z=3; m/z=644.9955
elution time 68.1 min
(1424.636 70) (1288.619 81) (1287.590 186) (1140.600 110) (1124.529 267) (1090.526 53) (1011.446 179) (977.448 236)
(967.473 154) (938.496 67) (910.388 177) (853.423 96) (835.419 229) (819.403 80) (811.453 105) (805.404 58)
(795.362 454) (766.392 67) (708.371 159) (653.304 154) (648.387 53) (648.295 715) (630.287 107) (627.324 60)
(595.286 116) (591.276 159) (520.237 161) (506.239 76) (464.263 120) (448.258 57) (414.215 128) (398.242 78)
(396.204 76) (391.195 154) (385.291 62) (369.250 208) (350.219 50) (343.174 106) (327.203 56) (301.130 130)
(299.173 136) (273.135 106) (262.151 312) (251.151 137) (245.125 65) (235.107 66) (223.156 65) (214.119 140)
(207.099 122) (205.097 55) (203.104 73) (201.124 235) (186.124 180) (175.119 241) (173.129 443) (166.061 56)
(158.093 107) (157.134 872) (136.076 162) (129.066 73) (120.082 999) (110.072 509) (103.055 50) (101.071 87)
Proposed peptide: RADYFLSLMQIEQYR 0.99
PTMs: none
Chemical formula: C87H133N23O25S
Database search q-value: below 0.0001
Order not shown by the fragments: R1-D3, M9-Q10, E12-Y14
Peak annotations: immonium Q at 101.071; immonium F at 120.082; immonium Y at 136.076; y1-NH3 at 158.093; y1 at 175.119; b3 at 343.174; b4 at 506.239; y4 at 595.286; b5 at 653.304; y5 at 708.371; b6 at 766.392; y6-NH3 at 819.403; b7-H2O at 835.419; b7 at 853.423; y7 at 967.473
Likely also present: AINVLHYLTDFGAEESR (3+, m/z 645.66): y2 at 262.151; b3 at 299.173; y3 at 391.195; b4 at 398.242; y4 at 520.237; y5 at 591.276; y6 at 648.295; b6 at 648.387; y7 at 795.362; b7 at 811.453; y8 at 910.388; y9 at 1011.446; y10 at 1124.529; y11 at 1287.590

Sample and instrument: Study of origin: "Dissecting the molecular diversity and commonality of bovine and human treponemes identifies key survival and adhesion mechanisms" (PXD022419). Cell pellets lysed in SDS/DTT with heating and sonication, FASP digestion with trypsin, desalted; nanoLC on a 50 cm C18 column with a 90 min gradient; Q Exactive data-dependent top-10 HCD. Experimental condition: material: cell pellet. Protease for the digest: trypsin. Instrument used: Q Exactive.